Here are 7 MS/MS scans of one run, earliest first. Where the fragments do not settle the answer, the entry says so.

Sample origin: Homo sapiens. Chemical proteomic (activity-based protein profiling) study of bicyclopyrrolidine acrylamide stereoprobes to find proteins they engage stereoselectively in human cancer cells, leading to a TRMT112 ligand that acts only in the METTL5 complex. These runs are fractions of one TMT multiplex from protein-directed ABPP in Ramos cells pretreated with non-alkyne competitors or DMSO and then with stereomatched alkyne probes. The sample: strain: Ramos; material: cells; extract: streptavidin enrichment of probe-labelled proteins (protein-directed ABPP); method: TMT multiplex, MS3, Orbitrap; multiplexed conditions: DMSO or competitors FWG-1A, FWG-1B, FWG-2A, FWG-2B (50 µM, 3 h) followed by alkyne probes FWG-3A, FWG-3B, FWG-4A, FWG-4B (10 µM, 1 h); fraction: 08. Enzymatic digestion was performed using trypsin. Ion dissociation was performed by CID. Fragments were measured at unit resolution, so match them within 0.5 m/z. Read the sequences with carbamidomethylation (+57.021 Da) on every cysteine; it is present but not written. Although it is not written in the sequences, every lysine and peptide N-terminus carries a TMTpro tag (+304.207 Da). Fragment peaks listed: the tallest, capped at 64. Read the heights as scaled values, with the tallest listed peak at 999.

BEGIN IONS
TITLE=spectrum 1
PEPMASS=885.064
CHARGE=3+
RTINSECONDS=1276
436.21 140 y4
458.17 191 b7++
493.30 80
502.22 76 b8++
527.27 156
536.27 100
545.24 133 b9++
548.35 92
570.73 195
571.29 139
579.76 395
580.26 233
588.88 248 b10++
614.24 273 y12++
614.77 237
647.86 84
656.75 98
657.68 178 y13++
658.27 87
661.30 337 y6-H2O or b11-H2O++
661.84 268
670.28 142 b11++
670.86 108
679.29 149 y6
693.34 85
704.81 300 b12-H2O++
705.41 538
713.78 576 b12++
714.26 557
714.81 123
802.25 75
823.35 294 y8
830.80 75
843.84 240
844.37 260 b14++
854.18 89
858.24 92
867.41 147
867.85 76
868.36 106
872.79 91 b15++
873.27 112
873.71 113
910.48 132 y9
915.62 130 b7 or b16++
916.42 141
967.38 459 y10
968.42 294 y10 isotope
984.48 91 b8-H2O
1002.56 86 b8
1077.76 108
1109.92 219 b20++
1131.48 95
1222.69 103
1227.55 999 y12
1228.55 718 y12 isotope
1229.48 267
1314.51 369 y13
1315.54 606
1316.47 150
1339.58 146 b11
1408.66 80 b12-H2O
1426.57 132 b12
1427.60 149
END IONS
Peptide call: HGSGSGQSSSYSPYGSGSGWSSSR, probability 99%
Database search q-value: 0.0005; Order taken from the database: H1-Q7, P13-Y14, G17-S18, G19-W20, S21-R24

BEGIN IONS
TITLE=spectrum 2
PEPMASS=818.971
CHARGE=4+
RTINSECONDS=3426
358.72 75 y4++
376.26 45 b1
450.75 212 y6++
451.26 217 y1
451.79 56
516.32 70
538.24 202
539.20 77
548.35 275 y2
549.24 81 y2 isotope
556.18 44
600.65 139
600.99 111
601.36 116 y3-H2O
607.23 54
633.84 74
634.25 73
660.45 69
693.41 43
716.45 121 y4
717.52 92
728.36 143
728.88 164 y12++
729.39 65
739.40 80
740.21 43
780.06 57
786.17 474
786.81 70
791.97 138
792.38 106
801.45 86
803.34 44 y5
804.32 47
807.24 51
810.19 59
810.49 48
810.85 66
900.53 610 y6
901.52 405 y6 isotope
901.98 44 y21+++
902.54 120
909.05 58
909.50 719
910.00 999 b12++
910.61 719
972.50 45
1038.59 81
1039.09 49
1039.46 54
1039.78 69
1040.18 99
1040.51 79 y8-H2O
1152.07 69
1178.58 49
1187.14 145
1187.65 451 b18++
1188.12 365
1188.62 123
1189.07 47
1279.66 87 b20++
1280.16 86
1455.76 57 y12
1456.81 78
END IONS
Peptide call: APPTLQAETATKPQATSAPSPAPK, probability 90%
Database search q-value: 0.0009; Order taken from the database: T4-K12, P13-A18, P21-A22

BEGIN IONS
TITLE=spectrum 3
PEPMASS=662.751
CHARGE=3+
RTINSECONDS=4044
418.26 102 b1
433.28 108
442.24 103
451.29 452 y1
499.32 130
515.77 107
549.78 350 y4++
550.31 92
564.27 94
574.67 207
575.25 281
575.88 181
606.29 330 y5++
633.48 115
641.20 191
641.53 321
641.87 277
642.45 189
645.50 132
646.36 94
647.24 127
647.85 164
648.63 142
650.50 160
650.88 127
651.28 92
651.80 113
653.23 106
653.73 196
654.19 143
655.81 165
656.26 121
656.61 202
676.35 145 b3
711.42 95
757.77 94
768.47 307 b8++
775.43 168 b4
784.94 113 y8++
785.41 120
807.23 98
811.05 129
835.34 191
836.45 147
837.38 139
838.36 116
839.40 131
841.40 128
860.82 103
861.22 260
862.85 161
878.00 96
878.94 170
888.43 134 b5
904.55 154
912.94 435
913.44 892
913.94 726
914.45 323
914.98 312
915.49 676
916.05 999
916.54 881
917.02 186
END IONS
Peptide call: LEEVLTNKK, probability 99%
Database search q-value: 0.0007; Order taken from the database: T6-K8

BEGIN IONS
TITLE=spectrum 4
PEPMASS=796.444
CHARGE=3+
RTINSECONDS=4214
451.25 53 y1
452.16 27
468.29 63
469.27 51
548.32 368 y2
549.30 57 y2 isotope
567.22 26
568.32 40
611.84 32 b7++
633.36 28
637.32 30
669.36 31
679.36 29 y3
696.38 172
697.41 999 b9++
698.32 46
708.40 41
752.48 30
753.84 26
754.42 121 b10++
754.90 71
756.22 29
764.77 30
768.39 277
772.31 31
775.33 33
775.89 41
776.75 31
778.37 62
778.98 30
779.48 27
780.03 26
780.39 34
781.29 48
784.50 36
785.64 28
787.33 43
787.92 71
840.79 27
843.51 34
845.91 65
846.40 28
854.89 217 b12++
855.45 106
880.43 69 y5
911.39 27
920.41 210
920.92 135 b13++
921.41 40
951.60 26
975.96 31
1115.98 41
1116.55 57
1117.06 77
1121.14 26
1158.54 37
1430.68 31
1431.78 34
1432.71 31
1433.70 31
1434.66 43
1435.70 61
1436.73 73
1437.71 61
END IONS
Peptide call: IIRDEQYTALSNMPK, probability 80%; or other, probability 20%

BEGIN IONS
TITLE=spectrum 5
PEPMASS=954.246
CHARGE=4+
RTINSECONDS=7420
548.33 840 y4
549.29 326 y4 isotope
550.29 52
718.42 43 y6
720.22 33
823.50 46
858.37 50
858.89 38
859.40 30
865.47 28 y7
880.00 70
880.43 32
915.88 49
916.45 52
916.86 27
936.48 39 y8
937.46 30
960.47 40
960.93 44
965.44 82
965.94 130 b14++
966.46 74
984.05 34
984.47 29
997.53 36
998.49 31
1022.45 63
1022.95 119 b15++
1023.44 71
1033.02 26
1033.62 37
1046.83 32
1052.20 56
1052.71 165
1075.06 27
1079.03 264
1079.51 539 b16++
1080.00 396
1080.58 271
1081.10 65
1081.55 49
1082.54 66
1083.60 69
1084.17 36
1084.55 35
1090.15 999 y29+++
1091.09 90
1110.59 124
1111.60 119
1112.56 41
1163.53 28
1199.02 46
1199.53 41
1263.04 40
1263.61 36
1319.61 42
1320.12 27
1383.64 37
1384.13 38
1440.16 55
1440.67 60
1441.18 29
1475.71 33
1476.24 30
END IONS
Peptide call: LQVEHPCTEM[Oxidation]VADVNLPAAQLQIAM[Oxidation]GIPLYR, probability 98%
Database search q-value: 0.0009; Order taken from the database: L1-Q2, V3-V14, P17-I23, G26-I27, P28-R31

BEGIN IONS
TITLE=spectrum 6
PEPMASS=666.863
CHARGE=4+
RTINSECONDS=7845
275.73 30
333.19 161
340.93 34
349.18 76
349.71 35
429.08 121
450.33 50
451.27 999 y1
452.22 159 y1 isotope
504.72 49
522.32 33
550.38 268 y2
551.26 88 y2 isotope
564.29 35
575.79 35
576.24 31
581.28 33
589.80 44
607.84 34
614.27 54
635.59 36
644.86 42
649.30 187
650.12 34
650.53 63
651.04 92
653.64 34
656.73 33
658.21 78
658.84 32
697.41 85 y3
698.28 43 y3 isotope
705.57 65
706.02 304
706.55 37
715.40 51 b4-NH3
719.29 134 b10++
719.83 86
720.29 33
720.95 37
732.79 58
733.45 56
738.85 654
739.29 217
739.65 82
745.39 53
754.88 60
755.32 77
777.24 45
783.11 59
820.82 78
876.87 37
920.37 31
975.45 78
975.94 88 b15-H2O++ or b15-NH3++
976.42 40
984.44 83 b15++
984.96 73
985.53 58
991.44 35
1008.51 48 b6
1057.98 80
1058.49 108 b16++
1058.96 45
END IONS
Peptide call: AIQDYLSTQLAQDSEFVK, probability 90%
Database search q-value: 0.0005; Order taken from the database: A1-L6, S7-L10, A11-E15

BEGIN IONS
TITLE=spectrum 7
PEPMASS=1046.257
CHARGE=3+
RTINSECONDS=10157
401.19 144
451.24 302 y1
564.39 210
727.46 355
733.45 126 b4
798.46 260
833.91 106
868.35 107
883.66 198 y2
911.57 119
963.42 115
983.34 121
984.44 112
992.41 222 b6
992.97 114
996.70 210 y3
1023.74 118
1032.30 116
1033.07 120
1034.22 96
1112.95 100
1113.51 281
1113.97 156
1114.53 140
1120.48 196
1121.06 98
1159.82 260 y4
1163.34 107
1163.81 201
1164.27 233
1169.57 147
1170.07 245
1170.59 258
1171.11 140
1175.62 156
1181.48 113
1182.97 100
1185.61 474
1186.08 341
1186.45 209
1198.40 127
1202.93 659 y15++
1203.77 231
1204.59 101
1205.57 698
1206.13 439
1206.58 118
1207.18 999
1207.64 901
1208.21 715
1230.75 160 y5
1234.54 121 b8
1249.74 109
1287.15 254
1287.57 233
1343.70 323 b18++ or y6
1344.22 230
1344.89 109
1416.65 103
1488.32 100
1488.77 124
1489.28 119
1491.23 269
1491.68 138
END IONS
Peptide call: ADLEMQIESLTEELAYLKK, probability 90%
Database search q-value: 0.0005; Order taken from the database: A1-E4, M5-Q6, I7-E8, S9-L14